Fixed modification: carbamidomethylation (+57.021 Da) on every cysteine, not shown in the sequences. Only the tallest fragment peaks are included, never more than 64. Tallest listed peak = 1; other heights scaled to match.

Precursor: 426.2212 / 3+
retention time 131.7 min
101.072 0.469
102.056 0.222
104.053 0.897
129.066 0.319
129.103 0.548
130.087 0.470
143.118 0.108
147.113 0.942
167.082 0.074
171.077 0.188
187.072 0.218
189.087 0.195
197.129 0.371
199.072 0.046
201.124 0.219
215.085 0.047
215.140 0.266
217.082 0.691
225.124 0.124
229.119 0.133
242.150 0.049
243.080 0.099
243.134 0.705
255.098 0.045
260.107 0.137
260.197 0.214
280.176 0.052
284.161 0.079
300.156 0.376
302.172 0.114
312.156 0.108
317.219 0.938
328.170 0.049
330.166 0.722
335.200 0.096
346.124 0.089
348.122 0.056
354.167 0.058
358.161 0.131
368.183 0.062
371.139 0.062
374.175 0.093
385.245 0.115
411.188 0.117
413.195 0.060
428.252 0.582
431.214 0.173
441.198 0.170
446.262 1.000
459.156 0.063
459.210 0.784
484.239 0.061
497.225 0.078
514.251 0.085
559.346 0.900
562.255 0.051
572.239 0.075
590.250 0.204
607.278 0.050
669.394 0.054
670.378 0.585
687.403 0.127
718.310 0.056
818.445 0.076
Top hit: TDLEMQIEGLK
Confidence in the match: 99%
Neutral mass: 1275.642 Da
Stretches of unproven order: T1-D2
Assignments: Q immonium = 101.072; E immonium = 102.056; M immonium = 104.053; y1-H2O = 129.103; y1-NH3 = 130.087; y1 = 147.113; int(EG) = 187.072; a2 = 189.087; b2-H2O = 199.072; int(DL-CO) = 201.124; int(LE-CO) = 215.140; b2 = 217.082; int(LE-H2O) = 225.124; int(DL) = 229.119; int(QI) = 242.150; int(LE) = 243.134; int(MQ) = 260.107; y2 = 260.197; y5^2 = 280.176; int(IEG) = 300.156; a3 = 302.172; b3-H2O = 312.156; y3 = 317.219; b3 = 330.166; y6-H2O^2 = 335.200; int(DLE) = 358.161; int(LEM) = 374.175; y4-H2O = 428.252; a4 = 431.214; b4-H2O = 441.198; y4 = 446.262; b4 = 459.210; y5 = 559.346; a5 = 562.255; b5-H2O = 572.239; b5 = 590.250; y6-H2O = 669.394; y6-NH3 = 670.378; y6 = 687.403; b6 = 718.310; y7 = 818.445

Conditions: The sample is from Homo sapiens. Sample details: material: colorectal tissue, microdissected cells (FFPE); clinical group: adenoma. Digestion was done with trypsin. Ions fragmented via HCD.